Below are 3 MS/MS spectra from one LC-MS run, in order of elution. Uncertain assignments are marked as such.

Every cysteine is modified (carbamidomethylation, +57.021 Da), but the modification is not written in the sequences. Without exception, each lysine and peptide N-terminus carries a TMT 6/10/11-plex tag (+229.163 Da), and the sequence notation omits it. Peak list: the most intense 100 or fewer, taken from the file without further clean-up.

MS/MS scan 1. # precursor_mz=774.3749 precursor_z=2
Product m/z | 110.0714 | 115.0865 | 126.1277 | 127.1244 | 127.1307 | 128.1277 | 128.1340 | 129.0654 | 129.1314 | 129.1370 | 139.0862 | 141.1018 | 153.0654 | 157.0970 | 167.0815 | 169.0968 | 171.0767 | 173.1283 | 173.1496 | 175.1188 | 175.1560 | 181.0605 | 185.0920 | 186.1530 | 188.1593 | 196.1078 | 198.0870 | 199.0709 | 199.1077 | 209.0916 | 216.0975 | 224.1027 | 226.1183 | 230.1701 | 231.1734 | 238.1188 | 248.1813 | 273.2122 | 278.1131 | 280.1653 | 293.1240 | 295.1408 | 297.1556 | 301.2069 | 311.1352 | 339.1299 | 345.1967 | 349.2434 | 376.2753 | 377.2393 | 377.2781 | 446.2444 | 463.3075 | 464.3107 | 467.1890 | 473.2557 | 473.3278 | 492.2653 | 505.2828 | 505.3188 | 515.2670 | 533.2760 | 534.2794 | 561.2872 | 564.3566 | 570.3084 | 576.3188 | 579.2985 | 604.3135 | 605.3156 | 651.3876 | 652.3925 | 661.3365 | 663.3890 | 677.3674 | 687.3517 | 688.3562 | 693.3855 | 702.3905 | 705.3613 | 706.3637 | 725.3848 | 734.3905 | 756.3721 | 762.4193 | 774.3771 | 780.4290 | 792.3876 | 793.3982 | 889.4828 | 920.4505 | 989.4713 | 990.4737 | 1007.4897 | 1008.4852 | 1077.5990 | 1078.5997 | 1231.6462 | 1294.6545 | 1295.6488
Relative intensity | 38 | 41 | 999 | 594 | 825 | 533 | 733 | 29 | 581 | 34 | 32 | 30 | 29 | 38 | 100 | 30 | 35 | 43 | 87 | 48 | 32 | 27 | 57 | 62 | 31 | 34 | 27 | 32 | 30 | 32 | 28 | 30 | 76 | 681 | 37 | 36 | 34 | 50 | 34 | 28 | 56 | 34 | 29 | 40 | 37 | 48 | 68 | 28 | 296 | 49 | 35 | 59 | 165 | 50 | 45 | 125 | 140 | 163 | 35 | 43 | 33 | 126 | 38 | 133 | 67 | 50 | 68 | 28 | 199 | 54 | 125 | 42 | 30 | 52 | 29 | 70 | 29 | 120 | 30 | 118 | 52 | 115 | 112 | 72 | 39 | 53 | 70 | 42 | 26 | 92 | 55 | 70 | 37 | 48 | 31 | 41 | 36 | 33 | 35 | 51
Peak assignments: [(376.2753, "y_1"), (505.3188, "y_2"), (663.3890, "y_4"), (889.4828, "y_6"), (377.2393, "b_1"), (492.2653, "b_2"), (561.2872, "b_3-H3PO4"), (349.2434, "a_1"), (725.3848, "prec-H3PO4^2+"), (774.3771, "prec^2+"), (230.1701, "whole tag"), (126.1277, "tag reporter"), (127.1244, "tag reporter"), (127.1307, "tag reporter"), (128.1277, "tag reporter"), (128.1340, "tag reporter"), (129.1314, "tag reporter"), (129.1370, "tag reporter"), (231.1734, "whole tag isotope"), (377.2781, "y_1 isotope")]
Match: FDS(+79.97)PESAEK, probability 0.99

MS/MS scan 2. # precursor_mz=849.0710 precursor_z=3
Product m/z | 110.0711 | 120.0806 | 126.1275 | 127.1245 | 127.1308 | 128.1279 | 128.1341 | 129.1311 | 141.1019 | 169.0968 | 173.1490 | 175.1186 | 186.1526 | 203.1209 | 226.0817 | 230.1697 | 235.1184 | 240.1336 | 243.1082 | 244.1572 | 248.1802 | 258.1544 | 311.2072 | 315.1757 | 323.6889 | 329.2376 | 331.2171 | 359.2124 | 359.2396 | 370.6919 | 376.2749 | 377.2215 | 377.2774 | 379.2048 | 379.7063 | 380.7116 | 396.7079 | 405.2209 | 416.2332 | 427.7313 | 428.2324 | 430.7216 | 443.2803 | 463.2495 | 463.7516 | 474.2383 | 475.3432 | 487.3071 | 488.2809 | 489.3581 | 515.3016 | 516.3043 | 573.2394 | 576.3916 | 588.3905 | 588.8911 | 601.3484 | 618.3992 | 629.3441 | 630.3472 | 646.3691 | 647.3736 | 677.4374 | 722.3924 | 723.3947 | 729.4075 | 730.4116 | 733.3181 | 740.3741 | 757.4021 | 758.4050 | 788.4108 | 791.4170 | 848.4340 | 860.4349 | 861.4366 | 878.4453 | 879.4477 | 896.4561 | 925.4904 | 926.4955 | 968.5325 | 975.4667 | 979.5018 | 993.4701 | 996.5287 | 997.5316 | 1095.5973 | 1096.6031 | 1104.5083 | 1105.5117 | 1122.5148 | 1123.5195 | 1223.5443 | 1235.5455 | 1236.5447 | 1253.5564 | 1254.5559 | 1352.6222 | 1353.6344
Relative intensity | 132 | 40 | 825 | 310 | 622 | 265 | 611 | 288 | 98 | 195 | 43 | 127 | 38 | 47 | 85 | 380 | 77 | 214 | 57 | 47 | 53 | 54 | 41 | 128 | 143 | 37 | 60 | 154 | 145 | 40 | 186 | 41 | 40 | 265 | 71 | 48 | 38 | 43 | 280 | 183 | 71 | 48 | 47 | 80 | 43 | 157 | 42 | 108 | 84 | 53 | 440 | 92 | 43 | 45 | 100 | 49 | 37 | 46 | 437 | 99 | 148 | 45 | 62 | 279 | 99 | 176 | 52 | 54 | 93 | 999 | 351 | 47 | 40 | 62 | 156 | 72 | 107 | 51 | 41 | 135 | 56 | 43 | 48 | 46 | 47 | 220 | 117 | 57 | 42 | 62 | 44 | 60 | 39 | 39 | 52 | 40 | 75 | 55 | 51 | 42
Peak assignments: [(175.1186, "y_1"), (359.2396, "y_3"), (488.2809, "y_4"), (722.3924, "y_6"), (359.2124, "b_1"), (416.2332, "b_2"), (515.3016, "b_3"), (629.3441, "b_4"), (757.4021, "b_5"), (925.4904, "b_7"), (996.5287, "b_8"), (1095.5973, "b_9"), (791.4170, "y_7-H3PO4"), (878.4453, "y_8-H3PO4"), (993.4701, "y_9-H3PO4"), (1122.5148, "y_10-H3PO4"), (1253.5564, "y_11-H3PO4"), (1352.6222, "y_12-H3PO4"), (740.3741, "b_5-NH3"), (979.5018, "b_8-NH3"), (331.2171, "a_1"), (487.3071, "a_3"), (601.3484, "a_4"), (729.4075, "a_5"), (968.5325, "a_8"), (141.1019, "internal PA-CO"), (169.0968, "internal PA"), (235.1184, "internal PH"), (240.1336, "internal PAA"), (243.1082, "internal NQ"), (110.0711, "immonium H"), (230.1697, "whole tag"), (126.1275, "tag reporter"), (127.1245, "tag reporter"), (127.1308, "tag reporter"), (128.1279, "tag reporter"), (128.1341, "tag reporter"), (129.1311, "tag reporter"), (516.3043, "b_3 isotope"), (630.3472, "b_4 isotope"), (723.3947, "y_6 isotope"), (730.4116, "a_5 isotope"), (758.4050, "b_5 isotope"), (879.4477, "y_8-H3PO4 isotope"), (926.4955, "b_7 isotope"), (997.5316, "b_8 isotope"), (1096.6031, "b_9 isotope"), (1123.5195, "y_10-H3PO4 isotope"), (1254.5559, "y_11-H3PO4 isotope"), (1353.6344, "y_12-H3PO4 isotope")]
Match: EGVNQPAAVVMEDSS(+79.97)PHEALR, probability 0.90 or EGVNQPAAVVMEDS(+79.97)SPHEALR, probability 0.10
The site of the modification is ambiguous.

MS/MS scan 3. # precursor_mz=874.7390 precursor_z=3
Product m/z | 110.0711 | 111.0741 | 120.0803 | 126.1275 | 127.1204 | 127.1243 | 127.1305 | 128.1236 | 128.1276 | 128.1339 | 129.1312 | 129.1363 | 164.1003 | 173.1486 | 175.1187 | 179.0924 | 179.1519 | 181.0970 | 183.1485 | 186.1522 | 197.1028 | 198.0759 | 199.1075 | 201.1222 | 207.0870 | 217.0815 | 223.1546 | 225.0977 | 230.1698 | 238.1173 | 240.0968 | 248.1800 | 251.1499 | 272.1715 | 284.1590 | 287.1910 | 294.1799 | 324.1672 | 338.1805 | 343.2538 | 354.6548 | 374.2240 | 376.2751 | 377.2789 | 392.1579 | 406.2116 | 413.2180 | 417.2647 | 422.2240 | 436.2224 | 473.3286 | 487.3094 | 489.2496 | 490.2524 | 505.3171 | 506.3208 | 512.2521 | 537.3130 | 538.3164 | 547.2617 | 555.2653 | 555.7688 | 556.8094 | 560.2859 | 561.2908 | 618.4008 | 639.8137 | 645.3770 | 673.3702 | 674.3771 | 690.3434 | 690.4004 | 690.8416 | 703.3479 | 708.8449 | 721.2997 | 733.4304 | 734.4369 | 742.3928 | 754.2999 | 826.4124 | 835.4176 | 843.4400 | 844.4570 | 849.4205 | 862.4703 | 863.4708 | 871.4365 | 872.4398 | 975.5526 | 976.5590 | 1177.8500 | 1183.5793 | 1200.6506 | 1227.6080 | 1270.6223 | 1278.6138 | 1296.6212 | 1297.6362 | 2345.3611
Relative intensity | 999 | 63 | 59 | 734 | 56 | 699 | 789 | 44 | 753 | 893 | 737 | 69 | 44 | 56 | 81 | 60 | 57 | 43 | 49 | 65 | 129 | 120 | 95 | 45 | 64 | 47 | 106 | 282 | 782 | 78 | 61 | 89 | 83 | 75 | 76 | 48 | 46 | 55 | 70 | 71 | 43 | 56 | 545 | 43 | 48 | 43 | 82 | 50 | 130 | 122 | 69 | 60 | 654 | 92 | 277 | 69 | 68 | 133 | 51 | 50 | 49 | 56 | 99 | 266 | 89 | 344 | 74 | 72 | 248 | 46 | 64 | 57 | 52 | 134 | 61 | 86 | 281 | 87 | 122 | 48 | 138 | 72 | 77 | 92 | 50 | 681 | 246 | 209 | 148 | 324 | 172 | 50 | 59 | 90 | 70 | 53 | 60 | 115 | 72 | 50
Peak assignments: [(376.2751, "y_1"), (505.3171, "y_2"), (618.4008, "y_3"), (733.4304, "y_4"), (862.4703, "y_5"), (975.5526, "y_6"), (556.8094, "y_7^2+"), (287.1910, "b_1"), (374.2240, "b_2"), (489.2496, "b_3"), (560.2859, "b_4"), (673.3702, "b_5"), (487.3094, "y_2-H2O"), (844.4570, "y_5-H2O"), (742.3928, "b_6-H3PO4"), (871.4365, "b_7-H3PO4"), (645.3770, "a_5"), (197.1028, "internal SH-CO"), (207.0870, "internal SH-H2O"), (223.1546, "internal HI-CO"), (225.0977, "internal SH"), (251.1499, "internal HI"), (324.1672, "internal VSH"), (338.1805, "internal SHI"), (110.0711, "immonium H"), (230.1698, "whole tag"), (126.1275, "tag reporter"), (127.1204, "tag reporter"), (127.1243, "tag reporter"), (127.1305, "tag reporter"), (128.1236, "tag reporter"), (128.1276, "tag reporter"), (128.1339, "tag reporter"), (129.1312, "tag reporter"), (129.1363, "tag reporter"), (111.0741, "immonium H isotope"), (377.2789, "y_1 isotope"), (490.2524, "b_3 isotope"), (506.3208, "y_2 isotope"), (561.2908, "b_4 isotope"), (674.3771, "b_5 isotope"), (734.4369, "y_4 isotope"), (863.4708, "y_5 isotope"), (872.4398, "b_7-H3PO4 isotope"), (976.5590, "y_6 isotope")]
Match: GSDALS(+79.97)ETS(+79.97)SVSHIEDLEK, probability 0.30 or GSDALS(+79.97)ETSS(+79.97)VSHIEDLEK, probability 0.25 or GSDALS(+79.97)ETSSVS(+79.97)HIEDLEK, probability 0.20 or GSDALS(+79.97)ET(+79.97)SSVSHIEDLEK, probability 0.15
The site of the modification is ambiguous.

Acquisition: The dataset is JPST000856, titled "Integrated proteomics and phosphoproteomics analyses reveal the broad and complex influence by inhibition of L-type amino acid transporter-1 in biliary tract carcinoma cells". Sample source (organism): Homo sapiens. Experimental condition: strain: HuCCT1; material: biliary tract cancer cells; extract: IMAC phosphopeptide enrichment. The protease here was trypsin. Recorded on Q Exactive.